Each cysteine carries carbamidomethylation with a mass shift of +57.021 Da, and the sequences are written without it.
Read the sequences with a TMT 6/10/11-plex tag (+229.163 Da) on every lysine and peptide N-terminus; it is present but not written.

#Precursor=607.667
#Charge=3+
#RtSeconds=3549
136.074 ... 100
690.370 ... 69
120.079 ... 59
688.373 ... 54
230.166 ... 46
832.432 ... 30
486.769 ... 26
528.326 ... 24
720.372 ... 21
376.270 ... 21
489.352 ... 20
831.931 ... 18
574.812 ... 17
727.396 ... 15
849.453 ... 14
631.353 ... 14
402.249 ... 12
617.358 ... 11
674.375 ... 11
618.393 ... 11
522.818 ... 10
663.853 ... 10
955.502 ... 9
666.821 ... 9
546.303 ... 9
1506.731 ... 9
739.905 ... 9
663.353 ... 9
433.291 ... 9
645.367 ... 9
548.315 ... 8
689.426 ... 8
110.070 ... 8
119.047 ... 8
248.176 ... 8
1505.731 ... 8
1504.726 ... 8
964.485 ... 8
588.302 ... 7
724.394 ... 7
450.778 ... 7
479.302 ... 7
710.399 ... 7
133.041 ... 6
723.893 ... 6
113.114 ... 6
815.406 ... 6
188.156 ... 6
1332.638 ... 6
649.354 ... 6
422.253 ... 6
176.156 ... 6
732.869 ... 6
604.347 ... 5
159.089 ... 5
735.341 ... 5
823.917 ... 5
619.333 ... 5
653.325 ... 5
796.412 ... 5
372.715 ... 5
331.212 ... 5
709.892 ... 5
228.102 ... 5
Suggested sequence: TAWRLDCAQ[+0.9840]LK
Estimated confidence: 99%
Modifications: deamidation on Q9
Monoisotopic mass: 1820.0020 Da
Protein: 2',3'-cyclic-nucleotide 3'-phosphodiesterase (Cnp, P16330)
Organism: Mus musculus
Precursor neutral mass: 1819.979 Da
Residues whose order the peaks leave open: W3-R4
Interpreted peaks:
230.166,intact tag
832.432,y(5)-NH3
486.769,b(6)²⁺
376.270,y(1)
489.352,y(2)
727.396,b(4)-NH3
849.453,y(5)
402.249,b(2)
618.393,y(3)
955.502,b(6)-NH3
666.821,b(9)²⁺
689.426,y(4)
964.485,y(6)
133.041,C(cam) immonium
1332.638,b(9)
159.089,W immonium
372.715,b(4)²⁺
331.212,b(1)

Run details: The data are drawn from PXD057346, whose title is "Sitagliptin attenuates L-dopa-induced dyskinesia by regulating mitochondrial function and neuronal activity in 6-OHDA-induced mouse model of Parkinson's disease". Derived from Mus musculus. Recorded for this sample: run type: fraction series; material: striatum; mixed conditions: vehicle + L-dopa and sitagliptin + L-dopa; fraction: fraction 09. The sample was digested using trypsin. How were the spectra acquired? On Orbitrap Exploris 240, using HCD.